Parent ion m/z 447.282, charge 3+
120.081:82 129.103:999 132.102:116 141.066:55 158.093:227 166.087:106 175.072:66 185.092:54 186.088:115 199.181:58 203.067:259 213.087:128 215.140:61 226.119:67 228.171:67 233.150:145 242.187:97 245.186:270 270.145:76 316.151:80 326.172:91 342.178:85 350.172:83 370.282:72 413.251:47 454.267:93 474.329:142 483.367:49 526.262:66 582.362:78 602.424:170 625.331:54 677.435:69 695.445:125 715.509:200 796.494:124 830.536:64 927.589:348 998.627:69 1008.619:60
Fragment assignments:
- y1, 132.102
- y2, 233.150
- y4, 474.329
- y5, 602.424
- y6, 715.509
- y7, 830.536
- y8, 927.589
- y9, 998.627
- b2, 228.171
- b4, 413.251
- b6, 625.331
- y2-H2O, 215.140
- int. PDL, 326.172
- int. LKK, 370.282
- int. PDLK, 454.267
- int. LKKI, 483.367
- int. PDLKK, 582.362
- int. PDLKKI, 695.445
Proposed peptide: VKNAPDLKKITL (very high)
Formula: C61H110N16O17; Calculated monoisotopic mass: 1338.8235 Da; Matched intensity: 38%; Protein: Acidic leucine-rich nuclear phosphoprotein 32-related protein 1 (F33H2.3, O62220); Location: 85-96; Precursor neutral mass: 1338.824 Da

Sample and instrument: Source species: Caenorhabditis elegans. The sample: strain: syp-4::ha(ie29); gfp::cosa-1(meIs8); genotype: HA-tagged SYP-4, GFP-tagged COSA-1; material: meiotic nuclei from germline; time: young adult (48 hours after L1); medium: peptone-enriched nematode growth medium with E. coli OP50; treatment: bait: anti-HA antibody (SYP-4::HA); extract: anti-HA immunoprecipitation, in-gel digestion. The proteins underwent chymotrypsin digestion.